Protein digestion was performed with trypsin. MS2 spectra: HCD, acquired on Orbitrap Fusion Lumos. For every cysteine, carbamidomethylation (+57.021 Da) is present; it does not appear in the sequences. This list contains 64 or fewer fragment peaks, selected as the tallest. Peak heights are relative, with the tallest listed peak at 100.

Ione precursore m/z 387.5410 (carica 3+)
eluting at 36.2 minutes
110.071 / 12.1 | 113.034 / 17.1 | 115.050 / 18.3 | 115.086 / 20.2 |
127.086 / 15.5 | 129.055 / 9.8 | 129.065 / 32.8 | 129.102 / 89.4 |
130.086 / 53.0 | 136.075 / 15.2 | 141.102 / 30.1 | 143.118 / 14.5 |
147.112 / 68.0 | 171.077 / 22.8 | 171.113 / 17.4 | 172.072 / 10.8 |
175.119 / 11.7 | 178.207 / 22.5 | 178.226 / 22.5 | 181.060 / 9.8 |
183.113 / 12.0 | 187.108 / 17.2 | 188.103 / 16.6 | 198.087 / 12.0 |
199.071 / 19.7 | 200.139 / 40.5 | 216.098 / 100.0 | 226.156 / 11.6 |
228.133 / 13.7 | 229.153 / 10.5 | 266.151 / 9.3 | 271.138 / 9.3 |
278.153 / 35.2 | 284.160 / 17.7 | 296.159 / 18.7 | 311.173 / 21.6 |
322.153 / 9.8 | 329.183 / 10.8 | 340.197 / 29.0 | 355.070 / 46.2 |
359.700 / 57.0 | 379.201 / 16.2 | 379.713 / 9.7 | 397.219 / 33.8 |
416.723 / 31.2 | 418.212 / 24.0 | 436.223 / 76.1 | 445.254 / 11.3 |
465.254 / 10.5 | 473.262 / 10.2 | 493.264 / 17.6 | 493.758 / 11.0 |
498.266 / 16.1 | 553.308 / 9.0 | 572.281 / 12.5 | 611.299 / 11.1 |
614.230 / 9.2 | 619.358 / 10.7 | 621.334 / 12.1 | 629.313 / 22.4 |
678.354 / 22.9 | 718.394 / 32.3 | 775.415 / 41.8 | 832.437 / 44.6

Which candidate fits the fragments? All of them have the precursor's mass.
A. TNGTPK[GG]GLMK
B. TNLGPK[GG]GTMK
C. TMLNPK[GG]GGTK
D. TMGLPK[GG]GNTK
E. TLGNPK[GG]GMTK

The answer is B. How many b and y ions does each candidate match? 4 for A, 11 for B, 1 for C, 2 for D and 5 for E.

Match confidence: 0.99
Annotation: 129.102 = y1-H2O; 130.086 = y1-NH3; 143.118 = int LG-CO; 147.112 = y1; 171.113 = int LG; 188.103 = a2; 198.087 = b2-H2O; 199.071 = b2-NH3; 200.139 = int NL-CO; 216.098 = b2; 228.133 = int NL; 278.153 = y2; 311.173 = b3-H2O; 329.183 = b3; 340.197 = int PK[GG]; 379.201 = y3; 397.219 = int GPK[GG]; 416.723 = y7(2+); 418.212 = y4-H2O; 436.223 = y4; 465.254 = b5-H2O; 473.262 = y8(2+); 498.266 = int PK[GG]GT; 678.354 = y5; 775.415 = y6; 832.437 = y7